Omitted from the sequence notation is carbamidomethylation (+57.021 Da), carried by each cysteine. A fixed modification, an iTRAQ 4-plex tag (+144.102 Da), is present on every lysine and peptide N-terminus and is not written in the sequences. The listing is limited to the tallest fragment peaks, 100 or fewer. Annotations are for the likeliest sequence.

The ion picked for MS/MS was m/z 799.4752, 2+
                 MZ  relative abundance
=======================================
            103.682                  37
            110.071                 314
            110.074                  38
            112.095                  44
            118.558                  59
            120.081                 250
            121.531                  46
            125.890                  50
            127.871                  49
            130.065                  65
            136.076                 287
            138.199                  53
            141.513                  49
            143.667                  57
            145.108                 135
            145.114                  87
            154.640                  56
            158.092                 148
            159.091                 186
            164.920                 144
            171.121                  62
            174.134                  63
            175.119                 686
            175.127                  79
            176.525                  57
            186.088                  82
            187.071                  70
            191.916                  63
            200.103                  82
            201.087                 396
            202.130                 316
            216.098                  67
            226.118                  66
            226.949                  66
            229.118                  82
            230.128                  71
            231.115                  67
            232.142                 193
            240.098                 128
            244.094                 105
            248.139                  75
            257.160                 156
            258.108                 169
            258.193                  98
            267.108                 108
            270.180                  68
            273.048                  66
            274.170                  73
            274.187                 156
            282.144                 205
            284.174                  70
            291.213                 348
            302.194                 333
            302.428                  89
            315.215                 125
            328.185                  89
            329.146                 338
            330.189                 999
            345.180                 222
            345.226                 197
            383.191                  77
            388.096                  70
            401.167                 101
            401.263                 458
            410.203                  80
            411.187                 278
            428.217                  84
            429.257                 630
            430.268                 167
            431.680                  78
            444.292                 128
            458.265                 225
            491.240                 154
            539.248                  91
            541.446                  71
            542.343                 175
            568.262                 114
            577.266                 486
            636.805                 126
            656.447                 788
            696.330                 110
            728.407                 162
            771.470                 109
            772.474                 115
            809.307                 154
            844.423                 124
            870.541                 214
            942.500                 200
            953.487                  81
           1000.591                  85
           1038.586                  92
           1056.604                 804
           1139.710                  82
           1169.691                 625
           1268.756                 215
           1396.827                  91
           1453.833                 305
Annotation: y1 +R 175.12, y2 +V 274.19, y4 +GI 444.29, y6 +LV 656.45, y7 +D 771.47, y8 +V 870.54, y10 +GE 1056.60, y11 +L 1169.69, y12 +V 1268.76, y13 +Q 1396.83, b1 +G 202.13, b2 +Q 330.19, b3 +V 429.26, b4 +L 542.34, b6 +GE 728.41, b8 +VD 942.50, y1-NH3 158.09, y2-NH3 257.16, y10-H2O 1038.59, a1 174.13, a2 302.19, a3 401.26, int(GE) 187.07, int(EV) 229.12, int(VLG) 270.18, int(VDL) 328.19, int(GEVD) 401.17, intact tag 145.11
Match: GQVLGEVDLVGIVR
P(correct): 99%
Could also be: none close
Modified residues: only the fixed ones
Calculated monoisotopic mass: 1596.9321 Da
Precursor mass error: +2.3 ppm
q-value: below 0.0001
Taxon: Mus musculus
Precursor neutral mass: 1596.936 Da

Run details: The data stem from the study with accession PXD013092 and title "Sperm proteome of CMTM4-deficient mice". The analysed material came from Mus musculus. Proteins were cut into peptides with trypsin. Spectra were acquired on Q Exactive.